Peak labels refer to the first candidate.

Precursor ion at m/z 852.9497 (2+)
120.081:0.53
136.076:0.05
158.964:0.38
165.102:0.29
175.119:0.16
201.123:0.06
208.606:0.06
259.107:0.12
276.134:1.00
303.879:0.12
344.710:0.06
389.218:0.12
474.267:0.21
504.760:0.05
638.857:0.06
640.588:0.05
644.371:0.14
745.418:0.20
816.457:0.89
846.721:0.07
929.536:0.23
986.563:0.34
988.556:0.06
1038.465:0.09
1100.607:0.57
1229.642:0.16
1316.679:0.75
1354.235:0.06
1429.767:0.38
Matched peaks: 120.081 -> F immonium; 175.119 -> y1; 201.123 -> int. LS; 259.107 -> b2-NH3; 276.134 -> b2; 389.218 -> b3; 474.267 -> y4; 644.371 -> y6; 745.418 -> y7; 816.457 -> y8; 929.536 -> y9; 986.563 -> y10; 1100.607 -> y11; 1229.642 -> y12; 1316.679 -> y13; 1429.767 -> y14
Best candidate: FQLSENGIATGLAIDR
Conf.: very high
Calculated monoisotopic mass: 1703.8842 Da | Precursor mass error: +0.4 ppm | Intensity explained: 81% | Bonds covered: 11 of 15 | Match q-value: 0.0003

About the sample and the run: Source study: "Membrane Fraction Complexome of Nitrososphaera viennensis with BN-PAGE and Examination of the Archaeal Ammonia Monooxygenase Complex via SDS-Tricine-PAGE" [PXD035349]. Taxon: Nitrososphaera viennensis EN76. Sample conditions: strain: EN76; material: membrane fraction; medium: freshwater medium with ammonium chloride and pyruvate; setting: continuous bioreactor culture; extract: n-dodecyl-beta-D-maltoside solubilised membrane proteins, gel bands. The peptides come from proteins digested with trypsin. These spectra were measured on Q Exactive HF. Multiply charged fragments may be listed at their singly charged m/z, since the data were charge-deconvoluted.